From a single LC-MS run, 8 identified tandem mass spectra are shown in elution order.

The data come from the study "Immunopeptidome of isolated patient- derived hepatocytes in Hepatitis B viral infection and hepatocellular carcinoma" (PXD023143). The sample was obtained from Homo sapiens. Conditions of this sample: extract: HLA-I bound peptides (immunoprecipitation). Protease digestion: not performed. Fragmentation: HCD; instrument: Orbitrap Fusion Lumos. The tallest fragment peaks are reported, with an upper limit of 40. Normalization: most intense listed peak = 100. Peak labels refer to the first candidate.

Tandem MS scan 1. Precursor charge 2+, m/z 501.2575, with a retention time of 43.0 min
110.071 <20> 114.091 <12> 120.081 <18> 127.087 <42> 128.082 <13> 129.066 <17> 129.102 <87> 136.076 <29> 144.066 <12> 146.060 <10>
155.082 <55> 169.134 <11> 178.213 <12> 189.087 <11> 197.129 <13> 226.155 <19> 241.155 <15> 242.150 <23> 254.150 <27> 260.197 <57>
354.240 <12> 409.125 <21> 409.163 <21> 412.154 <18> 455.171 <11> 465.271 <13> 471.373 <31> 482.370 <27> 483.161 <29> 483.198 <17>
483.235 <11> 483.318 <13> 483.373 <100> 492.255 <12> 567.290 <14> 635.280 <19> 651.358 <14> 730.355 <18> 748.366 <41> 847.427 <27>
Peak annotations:
y5	635.280
y6	748.366
y7	847.427
b2	155.082
b3	254.150
y6-H2O	730.355
a2	127.087
a3	226.155
prec-H2O^2+	492.255
imm. H	110.071
imm. Y	136.076
Best match: GPVLNTHTY
Conf.: 90%
Other contenders: -
Precursor error: +2.6 ppm
Protein's organism: Homo sapiens

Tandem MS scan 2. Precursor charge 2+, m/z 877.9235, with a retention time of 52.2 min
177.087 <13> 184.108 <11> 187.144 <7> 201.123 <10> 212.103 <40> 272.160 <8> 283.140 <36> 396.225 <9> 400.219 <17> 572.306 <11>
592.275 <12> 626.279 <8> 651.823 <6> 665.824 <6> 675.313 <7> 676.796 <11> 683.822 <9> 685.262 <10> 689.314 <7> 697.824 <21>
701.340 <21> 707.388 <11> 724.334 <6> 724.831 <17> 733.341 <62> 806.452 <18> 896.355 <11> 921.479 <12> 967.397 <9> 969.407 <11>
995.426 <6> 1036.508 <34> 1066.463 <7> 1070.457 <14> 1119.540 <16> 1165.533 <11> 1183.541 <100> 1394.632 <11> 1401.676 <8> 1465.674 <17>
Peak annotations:
y2	177.087
y6	572.306
b4	400.219
b7	707.388
b8	806.452
b9	921.479
b10	1036.508
b11	1183.541
b11^2+	592.275
b13	1394.632
b13^2+	697.824
b14	1465.674
b14^2+	733.341
y3-H2O	272.160
b11-CH4SO	1119.540
b11-H2O	1165.533
b13-NH3^2+	689.314
b14-CH4SO	1401.676
b14-H2O^2+	724.334
b14-NH3^2+	724.831
a2	187.144
internal-PN-CO	184.108
internal-LS	201.123
internal-PN	212.103
internal-PNA	283.140
internal-PNAL	396.225
Best match: LTNAVAHVDDM[Oxidation]PNALSA
Conf.: 99%
Other contenders: -
Precursor error: +1.1 ppm
Protein's organism: Homo sapiens

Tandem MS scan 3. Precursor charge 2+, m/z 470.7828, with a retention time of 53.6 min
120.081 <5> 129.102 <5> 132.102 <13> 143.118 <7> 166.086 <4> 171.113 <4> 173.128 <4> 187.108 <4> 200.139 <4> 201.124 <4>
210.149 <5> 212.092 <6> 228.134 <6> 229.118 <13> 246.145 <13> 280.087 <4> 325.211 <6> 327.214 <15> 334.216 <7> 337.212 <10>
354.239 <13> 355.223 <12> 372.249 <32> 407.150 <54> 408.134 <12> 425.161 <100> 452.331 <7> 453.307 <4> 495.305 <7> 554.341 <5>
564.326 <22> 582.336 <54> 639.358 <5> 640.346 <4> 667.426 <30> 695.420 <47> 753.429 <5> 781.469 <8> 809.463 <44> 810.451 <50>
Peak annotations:
y1	132.102
y2	246.145
b2	171.113
b3	327.214
b5	495.305
b6	582.336
b7	695.420
b8	809.463
y2-H2O	228.134
y2-NH3	229.118
y7-NH3	753.429
b6-H2O	564.326
a2	143.118
a6	554.341
a7	667.426
a8	781.469
Best match: AVRPASLNL
Conf.: 99%
Other contenders: -
Precursor error: +0.9 ppm
Protein's organism: Homo sapiens

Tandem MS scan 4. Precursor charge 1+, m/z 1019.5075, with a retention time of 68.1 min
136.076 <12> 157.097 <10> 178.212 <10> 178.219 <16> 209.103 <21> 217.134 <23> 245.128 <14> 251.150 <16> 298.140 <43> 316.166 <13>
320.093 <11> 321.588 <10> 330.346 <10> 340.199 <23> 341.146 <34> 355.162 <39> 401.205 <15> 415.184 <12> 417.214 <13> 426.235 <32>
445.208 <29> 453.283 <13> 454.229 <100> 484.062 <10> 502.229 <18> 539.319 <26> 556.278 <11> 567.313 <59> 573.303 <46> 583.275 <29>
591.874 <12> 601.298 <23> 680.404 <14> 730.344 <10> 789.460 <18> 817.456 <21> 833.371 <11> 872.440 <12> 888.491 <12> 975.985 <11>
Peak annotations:
y9	872.440
b2	245.128
b3	316.166
b4	445.208
b5	502.229
b6	601.298
b7	730.344
y4-H2O	401.205
a2	217.134
a4	417.214
a6	573.303
Best match: FPAEGVESAL
Conf.: 99%
Other contenders: -
Precursor error: +3.0 ppm
Protein's organism: Homo sapiens

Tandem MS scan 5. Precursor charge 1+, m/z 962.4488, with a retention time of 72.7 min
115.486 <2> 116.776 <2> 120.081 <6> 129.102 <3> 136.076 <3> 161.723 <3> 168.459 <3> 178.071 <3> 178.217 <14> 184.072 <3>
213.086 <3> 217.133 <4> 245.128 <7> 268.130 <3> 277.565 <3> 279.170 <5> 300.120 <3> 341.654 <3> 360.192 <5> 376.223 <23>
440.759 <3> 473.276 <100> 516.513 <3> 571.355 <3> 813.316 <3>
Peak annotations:
y2	279.170
y3	376.223
y4	473.276
internal-PF-CO	217.133
internal-PF	245.128
imm. F	120.081
Best match: STDGEPPFL
Conf.: 85%
Other contenders: -
Precursor error: +2.3 ppm
Protein's organism: Homo sapiens

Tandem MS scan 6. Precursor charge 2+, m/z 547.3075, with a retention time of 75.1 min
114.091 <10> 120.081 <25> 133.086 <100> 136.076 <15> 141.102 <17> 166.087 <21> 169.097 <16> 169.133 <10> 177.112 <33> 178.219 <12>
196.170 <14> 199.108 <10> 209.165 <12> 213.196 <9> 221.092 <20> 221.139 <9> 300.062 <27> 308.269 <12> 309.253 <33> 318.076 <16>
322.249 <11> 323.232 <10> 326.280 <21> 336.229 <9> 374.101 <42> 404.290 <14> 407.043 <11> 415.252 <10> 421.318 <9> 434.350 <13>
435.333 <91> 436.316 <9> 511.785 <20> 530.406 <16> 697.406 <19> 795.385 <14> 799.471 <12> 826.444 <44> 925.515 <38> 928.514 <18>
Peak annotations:
y1	166.087
y5	697.406
y6	826.444
y7	925.515
y8^2+	511.785
b2	169.097
b8	928.514
a2	141.102
imm. F	120.081
imm. Y	136.076
Best match: APVELRYVF
Conf.: 99%
Other contenders: -
Precursor error: +3.3 ppm
Protein's organism: Homo sapiens

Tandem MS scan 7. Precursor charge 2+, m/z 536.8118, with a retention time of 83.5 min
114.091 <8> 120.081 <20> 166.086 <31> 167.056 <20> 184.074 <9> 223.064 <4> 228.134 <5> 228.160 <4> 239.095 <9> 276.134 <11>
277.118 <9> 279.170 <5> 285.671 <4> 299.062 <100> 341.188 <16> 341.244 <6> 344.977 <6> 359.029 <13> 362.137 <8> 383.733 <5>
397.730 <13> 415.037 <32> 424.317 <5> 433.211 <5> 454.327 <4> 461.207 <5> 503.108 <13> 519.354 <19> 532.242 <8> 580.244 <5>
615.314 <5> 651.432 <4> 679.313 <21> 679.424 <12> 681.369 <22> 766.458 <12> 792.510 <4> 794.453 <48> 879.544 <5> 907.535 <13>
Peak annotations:
y1	166.086
y2	279.170
b6	681.369
b6^2+	341.188
b7	794.453
b7^2+	397.730
b8	907.535
a7	766.458
a8	879.544
internal-PARIQL	679.424
imm. F	120.081
Best match: DPARIQLIF
Conf.: 90%
Other contenders: -
Precursor error: +1.3 ppm
Protein's organism: Homo sapiens

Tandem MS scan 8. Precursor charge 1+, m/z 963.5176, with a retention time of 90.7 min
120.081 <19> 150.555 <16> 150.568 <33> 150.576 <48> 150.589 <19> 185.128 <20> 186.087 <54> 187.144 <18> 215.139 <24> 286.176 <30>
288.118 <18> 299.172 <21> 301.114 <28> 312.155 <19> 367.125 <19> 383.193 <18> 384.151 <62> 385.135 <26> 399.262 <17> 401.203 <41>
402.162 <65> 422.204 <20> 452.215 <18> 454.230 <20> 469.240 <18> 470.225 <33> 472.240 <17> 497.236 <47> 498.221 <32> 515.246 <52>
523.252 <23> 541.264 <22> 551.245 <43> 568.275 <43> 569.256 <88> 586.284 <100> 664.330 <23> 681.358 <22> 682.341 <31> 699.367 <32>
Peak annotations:
b2	186.087
b3	301.114
b4	402.162
b5	515.246
b6	586.284
b7	699.367
b4-H2O	384.151
b4-NH3	385.135
b5-H2O	497.236
b5-NH3	498.221
b6-H2O	568.275
b6-NH3	569.256
b7-H2O	681.358
b7-NH3	682.341
internal-LA	185.128
internal-TL-CO	187.144
internal-TL	215.139
internal-TLA	286.176
internal-ADT	288.118
internal-TLAL	399.262
internal-ADTL	401.203
imm. F	120.081
Best match: NADTLALVF
Conf.: 99%
Other contenders: -
Precursor error: +3.1 ppm
Protein's organism: Homo sapiens